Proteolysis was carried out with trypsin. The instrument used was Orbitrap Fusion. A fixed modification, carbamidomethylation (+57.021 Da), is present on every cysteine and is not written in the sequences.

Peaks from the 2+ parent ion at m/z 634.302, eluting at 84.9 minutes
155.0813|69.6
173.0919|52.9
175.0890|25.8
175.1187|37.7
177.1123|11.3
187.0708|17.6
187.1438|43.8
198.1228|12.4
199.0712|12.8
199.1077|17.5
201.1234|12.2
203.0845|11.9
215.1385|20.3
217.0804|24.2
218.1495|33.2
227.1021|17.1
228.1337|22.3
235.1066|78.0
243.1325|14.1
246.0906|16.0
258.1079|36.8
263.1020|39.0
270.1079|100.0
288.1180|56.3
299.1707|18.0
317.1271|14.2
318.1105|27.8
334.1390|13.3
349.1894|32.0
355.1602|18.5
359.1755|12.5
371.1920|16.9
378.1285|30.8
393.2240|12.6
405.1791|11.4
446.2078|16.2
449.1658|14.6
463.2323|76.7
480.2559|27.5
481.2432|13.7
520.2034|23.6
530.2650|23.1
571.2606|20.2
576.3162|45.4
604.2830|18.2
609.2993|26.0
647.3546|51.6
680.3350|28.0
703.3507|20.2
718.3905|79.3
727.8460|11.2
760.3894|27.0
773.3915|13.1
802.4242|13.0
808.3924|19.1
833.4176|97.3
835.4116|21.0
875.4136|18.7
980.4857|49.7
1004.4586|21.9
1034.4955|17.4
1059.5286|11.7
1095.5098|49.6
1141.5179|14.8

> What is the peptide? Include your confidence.
- ATDFDAAINMAK, probability 99%

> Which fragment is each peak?
b2-H2O 155.0813, b2 173.0919, MA-CO internal 175.0890, DA internal 187.0708, TD-H2O internal 199.0712, y2-NH3 201.1234, MA internal 203.0845, TD internal 217.0804, y2 218.1495, IN internal 228.1337, DF-CO internal 235.1066, NM internal 246.0906, DAA internal 258.1079, DF internal 263.1020, b3-H2O 270.1079, b3 288.1180, AIN internal 299.1707, NMA internal 317.1271, FDA internal 334.1390, y3 349.1894, INM internal 359.1755, DAAI internal 371.1920, DFD internal 378.1285, FDAA internal 405.1791, y4-NH3 446.2078, DFDA internal 449.1658, y4 463.2323, y5 576.3162, y6 647.3546, y7 718.3905, y8 833.4176, y9 980.4857, y10 1095.5098

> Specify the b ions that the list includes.
b2 and b3.

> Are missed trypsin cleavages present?
None present.

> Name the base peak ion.
Assignment for m/z 270.1079: b3-H2O, i.e. the first 3 residues (ATD), charge 1+ after loss of water.